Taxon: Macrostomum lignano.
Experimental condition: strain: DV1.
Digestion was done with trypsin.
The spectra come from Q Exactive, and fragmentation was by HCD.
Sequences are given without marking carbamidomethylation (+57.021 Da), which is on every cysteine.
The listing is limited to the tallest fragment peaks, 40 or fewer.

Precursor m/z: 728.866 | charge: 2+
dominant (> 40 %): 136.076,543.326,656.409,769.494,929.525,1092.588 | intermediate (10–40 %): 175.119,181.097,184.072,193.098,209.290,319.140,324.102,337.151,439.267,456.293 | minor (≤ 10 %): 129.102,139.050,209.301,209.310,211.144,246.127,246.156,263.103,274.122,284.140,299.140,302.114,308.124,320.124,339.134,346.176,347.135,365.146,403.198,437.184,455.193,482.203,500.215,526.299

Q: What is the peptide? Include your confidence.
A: {"GSGYYCLLSPLAR": "99%"}

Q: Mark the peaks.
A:
y1 175.119
y2 246.156
y4 456.293
y5 543.326
y6 656.409
y7 769.494
y8 929.525
y9 1092.588
b4 365.146
y4-NH3 439.267
y5-NH3 526.299
b3-H2O 184.072
b4-H2O 347.135
a4 337.151
internal PL 211.144
internal CL-CO 246.127
internal CL 274.122
internal SGY 308.124
internal YC 324.102
internal YCL 437.184
imm(Y) 136.076

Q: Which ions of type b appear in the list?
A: b4.

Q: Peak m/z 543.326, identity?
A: The peak at m/z 543.326 belongs to y5, i.e. the last 5 residues (SPLAR), charge 1+.

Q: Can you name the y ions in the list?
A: y1, y2, y4, y5, y6, y7, y8 and y9.